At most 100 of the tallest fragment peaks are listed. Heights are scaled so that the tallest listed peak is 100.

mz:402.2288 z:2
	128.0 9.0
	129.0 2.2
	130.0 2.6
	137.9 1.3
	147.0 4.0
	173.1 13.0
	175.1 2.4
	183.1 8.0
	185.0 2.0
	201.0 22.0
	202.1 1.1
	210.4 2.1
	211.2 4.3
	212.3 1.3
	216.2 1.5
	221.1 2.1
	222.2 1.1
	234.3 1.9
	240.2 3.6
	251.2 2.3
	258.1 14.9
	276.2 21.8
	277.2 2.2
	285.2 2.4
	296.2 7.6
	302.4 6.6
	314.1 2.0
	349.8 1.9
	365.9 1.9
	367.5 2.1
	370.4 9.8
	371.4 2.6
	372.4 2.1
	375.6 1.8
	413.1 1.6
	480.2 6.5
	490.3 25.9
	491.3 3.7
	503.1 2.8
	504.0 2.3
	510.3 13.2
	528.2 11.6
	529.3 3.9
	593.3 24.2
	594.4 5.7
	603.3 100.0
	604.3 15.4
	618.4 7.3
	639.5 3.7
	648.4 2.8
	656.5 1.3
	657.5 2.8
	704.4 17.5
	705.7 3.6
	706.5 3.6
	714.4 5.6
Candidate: VTIVDEK - 0.99
PTMs: none; Elemental formula: C35H62N8O13; Theoretical neutral mass: 802.4436 Da; Precursor error: -0.7 ppm; Explained intensity: 67%; Backbone bonds with an ion: 5 of 6; Source protein: Oxalate decarboxylase OxdC (oxdC, O34714); Protein positions: 112-118; Organism: Bacillus subtilis; Measured neutral mass: 802.443 Da; Order not fixed by the main ion series: V4-D5
Peak identities: 130.0 y1-NH3+, 147.0 y1+, 173.1 a2+, 183.1 b2-H2O+, 201.0 b2+, 258.1 y2-H2O+, 276.2 y2+, 296.2 b3-H2O+, 314.1 b3+, 490.3 y4+, 491.3 y4+ iso1, 510.3 b5-H2O+, 528.2 b5+, 529.3 b5+ iso1, 603.3 y5+, 604.3 y5+ iso1, 657.5 b6+, 704.4 y6+

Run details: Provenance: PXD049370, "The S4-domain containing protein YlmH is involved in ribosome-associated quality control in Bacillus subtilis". Material from Bacillus subtilis subsp. subtilis str. 168 was analysed. The sample: strain: 168; material: cells; medium: LB; extract: anti-FLAG affinity pull-down, in-gel tryptic digest. Protease: trypsin. Spectra from Q Exactive Plus. Expect fragment mass errors of up to 0.5 m/z.